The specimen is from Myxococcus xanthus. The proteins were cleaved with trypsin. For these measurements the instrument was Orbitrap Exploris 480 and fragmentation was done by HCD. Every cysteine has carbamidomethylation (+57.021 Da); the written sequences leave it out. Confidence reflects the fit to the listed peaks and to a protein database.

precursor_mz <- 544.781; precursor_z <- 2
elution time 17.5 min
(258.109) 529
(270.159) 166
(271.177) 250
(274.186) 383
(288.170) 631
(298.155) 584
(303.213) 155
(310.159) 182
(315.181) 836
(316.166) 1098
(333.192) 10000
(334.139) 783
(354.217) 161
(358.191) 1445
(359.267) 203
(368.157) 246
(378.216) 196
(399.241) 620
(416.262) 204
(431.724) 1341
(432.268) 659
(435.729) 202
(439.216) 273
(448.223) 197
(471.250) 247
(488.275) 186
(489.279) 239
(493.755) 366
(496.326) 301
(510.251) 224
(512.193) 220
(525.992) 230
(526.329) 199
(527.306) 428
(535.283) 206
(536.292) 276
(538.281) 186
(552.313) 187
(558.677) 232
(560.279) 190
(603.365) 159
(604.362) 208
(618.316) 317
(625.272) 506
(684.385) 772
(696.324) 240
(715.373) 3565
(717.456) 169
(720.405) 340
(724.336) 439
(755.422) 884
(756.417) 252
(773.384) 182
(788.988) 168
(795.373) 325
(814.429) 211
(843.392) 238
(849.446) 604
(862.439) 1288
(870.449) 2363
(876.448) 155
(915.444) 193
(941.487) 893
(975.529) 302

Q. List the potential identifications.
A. FADAGMHLVK (99%)

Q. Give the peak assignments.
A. 359.27 y3, 496.33 y4, 684.39 y6, 755.42 y7, 378.22 y7(2+), 870.45 y8, 435.73 y8(2+), 941.49 y9, 471.25 y9(2+), 334.14 b3, 843.39 b8